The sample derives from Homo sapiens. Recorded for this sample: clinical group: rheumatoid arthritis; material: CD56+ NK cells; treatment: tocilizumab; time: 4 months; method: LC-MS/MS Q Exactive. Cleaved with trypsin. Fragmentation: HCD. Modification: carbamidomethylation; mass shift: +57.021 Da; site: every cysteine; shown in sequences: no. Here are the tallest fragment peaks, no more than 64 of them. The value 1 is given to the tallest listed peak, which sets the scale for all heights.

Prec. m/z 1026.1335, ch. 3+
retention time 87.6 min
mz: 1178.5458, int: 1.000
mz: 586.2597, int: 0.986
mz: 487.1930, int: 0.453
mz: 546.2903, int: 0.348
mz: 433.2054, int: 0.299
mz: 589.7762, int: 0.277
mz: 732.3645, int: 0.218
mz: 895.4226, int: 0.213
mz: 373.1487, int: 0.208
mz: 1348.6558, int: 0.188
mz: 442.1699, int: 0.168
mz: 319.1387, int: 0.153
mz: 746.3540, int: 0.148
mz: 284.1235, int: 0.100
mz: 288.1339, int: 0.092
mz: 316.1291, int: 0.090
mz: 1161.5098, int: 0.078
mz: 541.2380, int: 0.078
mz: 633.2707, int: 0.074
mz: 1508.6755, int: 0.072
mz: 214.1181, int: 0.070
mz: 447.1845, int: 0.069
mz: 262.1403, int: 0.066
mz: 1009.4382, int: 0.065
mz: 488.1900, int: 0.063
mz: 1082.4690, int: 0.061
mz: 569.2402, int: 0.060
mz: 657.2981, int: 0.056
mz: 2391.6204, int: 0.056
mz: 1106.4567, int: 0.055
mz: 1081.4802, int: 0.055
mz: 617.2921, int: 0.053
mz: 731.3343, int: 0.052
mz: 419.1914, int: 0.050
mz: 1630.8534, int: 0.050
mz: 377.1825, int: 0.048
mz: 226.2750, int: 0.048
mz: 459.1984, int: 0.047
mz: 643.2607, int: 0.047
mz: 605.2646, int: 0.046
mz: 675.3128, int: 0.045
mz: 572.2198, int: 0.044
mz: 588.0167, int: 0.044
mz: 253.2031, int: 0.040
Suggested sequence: QGFGNVATNTDGKNYCGLPGEYWLGNDK with an M+1 precursor
P(correct): 85%
Next best: anything else - 15%
Elemental formula: C134H195N37O45S
Calculated mass: 3074.3828 Da
Backbone bonds with an ion: 9 of 27
Protein's organism: Homo sapiens
Precursor neutral mass: 3075.379 Da (M+1 peak)
Peak assignments:
| m/z | ion |
|---|---|
| 214.1181 | internal NV |
| 262.1403 | y2 |
| 284.1235 | internal PGE |
| 316.1291 | b3-NH3 |
| 319.1387 | internal FGN |
| 373.1487 | b4-NH3 |
| 433.2054 | y4 |
| 447.1845 | internal PGEY |
| 487.1930 | b5-NH3 |
| 546.2903 | y5 |
| 586.2597 | b6-NH3 |
| 589.7762 | y10^2+ |
| 657.2981 | b7-NH3 |
| 732.3645 | y6 |
| 746.3540 | internal PGEYWL |
| 895.4226 | y7 |
| 1081.4802 | y9 |
| 1082.4690 | b21-NH3^2+ |
| 1161.5098 | y10-NH3 |
| 1178.5458 | y10 |
| 1348.6558 | y12 |
| 1508.6755 | y13 |